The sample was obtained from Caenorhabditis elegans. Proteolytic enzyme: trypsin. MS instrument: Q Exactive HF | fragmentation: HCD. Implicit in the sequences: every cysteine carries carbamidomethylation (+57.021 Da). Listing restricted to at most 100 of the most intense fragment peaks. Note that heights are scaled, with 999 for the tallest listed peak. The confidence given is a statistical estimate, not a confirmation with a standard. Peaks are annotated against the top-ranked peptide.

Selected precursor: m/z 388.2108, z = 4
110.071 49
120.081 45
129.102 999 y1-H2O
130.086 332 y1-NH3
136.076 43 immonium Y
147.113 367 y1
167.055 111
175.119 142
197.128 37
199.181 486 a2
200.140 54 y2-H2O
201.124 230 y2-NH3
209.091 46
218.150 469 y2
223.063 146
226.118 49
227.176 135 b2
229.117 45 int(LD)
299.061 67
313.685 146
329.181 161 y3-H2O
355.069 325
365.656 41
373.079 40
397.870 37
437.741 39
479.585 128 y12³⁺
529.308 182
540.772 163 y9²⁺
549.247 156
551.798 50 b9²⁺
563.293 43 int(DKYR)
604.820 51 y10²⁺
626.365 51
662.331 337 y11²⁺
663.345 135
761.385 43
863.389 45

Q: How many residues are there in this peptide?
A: 13 residues long.

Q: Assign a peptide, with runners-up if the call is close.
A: LLDKYRPESTEAK, 0.99

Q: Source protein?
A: Large ribosomal subunit protein eL8 (rpl-7A, Q966C6), residues 99 to 111.